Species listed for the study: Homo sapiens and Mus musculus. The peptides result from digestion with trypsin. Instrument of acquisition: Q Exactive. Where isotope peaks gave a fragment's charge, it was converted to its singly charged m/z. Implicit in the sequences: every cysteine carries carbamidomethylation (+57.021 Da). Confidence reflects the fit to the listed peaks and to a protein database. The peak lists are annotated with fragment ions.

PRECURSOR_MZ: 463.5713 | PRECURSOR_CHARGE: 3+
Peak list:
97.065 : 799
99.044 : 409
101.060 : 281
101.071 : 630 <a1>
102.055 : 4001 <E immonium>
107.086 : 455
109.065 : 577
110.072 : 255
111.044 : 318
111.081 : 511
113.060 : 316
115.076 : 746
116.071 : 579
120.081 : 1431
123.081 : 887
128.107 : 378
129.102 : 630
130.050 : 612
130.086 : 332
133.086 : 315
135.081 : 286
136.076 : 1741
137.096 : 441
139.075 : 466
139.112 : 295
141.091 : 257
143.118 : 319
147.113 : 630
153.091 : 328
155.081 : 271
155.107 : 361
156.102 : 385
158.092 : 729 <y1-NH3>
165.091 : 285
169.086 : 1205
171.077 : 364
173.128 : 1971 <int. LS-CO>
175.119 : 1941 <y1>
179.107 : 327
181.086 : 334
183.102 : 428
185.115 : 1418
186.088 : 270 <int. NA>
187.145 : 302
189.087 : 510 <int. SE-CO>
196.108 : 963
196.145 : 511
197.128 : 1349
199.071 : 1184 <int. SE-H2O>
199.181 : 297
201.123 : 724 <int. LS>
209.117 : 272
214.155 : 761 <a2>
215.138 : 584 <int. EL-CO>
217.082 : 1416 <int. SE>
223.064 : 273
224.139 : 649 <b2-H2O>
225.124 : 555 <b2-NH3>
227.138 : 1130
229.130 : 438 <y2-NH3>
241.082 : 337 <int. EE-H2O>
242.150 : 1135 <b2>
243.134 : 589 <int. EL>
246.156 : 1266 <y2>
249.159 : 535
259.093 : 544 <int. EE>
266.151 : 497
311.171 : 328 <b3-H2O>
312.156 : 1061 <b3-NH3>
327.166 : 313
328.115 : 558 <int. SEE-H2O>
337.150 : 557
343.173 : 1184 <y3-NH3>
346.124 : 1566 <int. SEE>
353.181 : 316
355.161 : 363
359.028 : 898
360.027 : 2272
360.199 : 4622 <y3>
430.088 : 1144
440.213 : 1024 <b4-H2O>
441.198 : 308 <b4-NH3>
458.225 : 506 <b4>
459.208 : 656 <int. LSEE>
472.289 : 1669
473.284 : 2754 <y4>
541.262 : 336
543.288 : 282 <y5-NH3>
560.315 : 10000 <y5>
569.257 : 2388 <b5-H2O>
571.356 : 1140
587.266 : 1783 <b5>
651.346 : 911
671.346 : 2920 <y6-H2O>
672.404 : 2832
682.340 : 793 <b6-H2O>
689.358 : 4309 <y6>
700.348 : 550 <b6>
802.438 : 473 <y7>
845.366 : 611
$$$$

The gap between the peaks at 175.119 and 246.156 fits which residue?
Peak-to-peak difference 71.037; matches alanine (A), residue mass 71.037.

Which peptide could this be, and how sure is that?
QLSEELESLNAR
ID confidence: 99%

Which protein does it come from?
Filamin A-interacting protein 1-like (Filip1l, Q6P6L0, Mus musculus), residues 455 to 466.

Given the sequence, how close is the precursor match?
Since the calculated m/z is 463.5721, the error works out to -1.6 ppm.

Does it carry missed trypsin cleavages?
There are none.

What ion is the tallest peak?
m/z 560.315 corresponds to y5, i.e. the last 5 residues (SLNAR), charge 1+.